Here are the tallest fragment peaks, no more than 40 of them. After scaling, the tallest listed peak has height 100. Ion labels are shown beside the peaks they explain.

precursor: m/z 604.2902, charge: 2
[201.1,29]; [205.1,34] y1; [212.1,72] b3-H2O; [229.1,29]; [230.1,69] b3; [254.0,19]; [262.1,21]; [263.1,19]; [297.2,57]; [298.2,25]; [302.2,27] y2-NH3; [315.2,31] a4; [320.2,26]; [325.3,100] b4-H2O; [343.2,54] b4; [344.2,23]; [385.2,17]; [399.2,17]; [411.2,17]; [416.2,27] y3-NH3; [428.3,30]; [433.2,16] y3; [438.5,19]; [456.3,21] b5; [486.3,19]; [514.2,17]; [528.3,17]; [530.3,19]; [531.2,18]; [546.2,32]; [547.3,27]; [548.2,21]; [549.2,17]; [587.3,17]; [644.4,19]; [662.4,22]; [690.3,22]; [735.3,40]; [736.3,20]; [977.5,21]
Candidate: AASLIGDFNNW
Certainty: 95%
Next best: none
PTMs: none | Elemental formula: C55H78N14O17 | Theoretical neutral mass: 1206.5669 Da | Matched intensity: 39% | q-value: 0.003 | Residues whose order the peaks leave open: A1-S3, G6-F8

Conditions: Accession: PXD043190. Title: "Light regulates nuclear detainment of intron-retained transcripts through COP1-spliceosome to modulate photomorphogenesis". Organism: Arabidopsis thaliana. Recorded for this sample: genotype: DCS5 overexpression (YFP tag); treatment: immunoprecipitation bait DCS5 (YFP tag). The digesting enzyme was trypsin. Run on Orbitrap Fusion, fragmented with HCD. MS2 resolution: low (0.5 m/z tolerance).